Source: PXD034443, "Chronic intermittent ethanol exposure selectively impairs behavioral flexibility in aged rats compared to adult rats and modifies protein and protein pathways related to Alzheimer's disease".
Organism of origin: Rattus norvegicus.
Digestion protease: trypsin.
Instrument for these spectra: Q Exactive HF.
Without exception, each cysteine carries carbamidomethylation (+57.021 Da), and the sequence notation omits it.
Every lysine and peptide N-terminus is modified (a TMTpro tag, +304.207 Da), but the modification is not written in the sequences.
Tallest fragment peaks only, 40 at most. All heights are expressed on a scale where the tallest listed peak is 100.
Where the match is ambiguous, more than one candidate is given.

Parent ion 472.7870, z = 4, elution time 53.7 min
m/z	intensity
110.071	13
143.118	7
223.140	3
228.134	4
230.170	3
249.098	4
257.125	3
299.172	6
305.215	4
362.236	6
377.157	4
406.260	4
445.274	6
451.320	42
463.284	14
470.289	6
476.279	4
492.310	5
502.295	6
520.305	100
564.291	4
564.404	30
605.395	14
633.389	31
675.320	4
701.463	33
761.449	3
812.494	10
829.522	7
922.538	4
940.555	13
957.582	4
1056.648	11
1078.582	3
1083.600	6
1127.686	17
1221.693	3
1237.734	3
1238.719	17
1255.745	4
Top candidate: GTGLQAVQQHIK
P(correct): 0.99
Calculated mass: 1887.1187 Da
Error: +0.1 ppm
Matched intensity: 87%
Bonds covered: 11 of 11
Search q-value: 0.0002
Precursor neutral mass: 1887.119 Da
Order not shown by the fragments: none
What each peak is:
ion	m/z
imm(H)	110.071
VQ internal	228.134
QQ internal	257.125
GLQ internal	299.172
whole tag	305.215
b1	362.236
b2-18	445.274
y1	451.320
b2	463.284
a3	492.310
b3-18	502.295
b3	520.305
y2	564.404
a4	605.395
b4	633.389
y3	701.463
b5	761.449
y4-17	812.494
y4	829.522
y5-17	940.555
y5	957.582
y6	1056.648
y7	1127.686
y8-17	1238.719
y8	1255.745